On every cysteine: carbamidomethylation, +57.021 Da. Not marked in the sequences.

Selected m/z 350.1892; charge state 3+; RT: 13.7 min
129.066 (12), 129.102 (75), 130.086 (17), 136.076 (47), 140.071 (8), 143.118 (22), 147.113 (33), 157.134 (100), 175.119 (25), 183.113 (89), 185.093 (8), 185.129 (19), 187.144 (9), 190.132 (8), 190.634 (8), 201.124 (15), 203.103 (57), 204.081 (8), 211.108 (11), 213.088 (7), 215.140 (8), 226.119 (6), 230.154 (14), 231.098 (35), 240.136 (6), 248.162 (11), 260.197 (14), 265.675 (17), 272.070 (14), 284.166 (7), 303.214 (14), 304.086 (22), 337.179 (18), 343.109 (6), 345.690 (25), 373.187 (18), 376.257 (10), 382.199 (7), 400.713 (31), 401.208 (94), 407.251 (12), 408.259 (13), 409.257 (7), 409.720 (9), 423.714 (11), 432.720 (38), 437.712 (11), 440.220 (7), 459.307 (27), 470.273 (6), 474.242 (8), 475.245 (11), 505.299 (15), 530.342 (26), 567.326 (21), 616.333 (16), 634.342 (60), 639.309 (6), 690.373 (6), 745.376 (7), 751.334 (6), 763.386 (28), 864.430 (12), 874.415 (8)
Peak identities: [(129.102, "y1-H2O"), (130.086, "y1-NH3"), (147.113, "y1"), (157.134, "a2"), (185.129, "b2"), (248.162, "y2"), (373.187, "y6-H2O++"), (376.257, "y3"), (382.199, "y6++"), (401.208, "b7++"), (423.714, "y7-H2O++"), (432.720, "y7++"), (505.299, "y4"), (616.333, "y5-H2O"), (634.342, "y5"), (745.376, "y6-H2O"), (763.386, "y6"), (864.430, "y7")]
Potential peptides:
1. ALTEEEKTK [99%]
Modifications: none | Precursor error: +0.9 ppm | Explained intensity: 43% | Cleavages seen: 7 of 8 | Residues whose order the peaks leave open: A1-L2

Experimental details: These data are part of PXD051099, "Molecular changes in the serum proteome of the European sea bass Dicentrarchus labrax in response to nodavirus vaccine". Source species: Dicentrarchus labrax. Recorded for this sample: material: blood serum. Cleaved with trypsin. MS used: Orbitrap Exploris 480.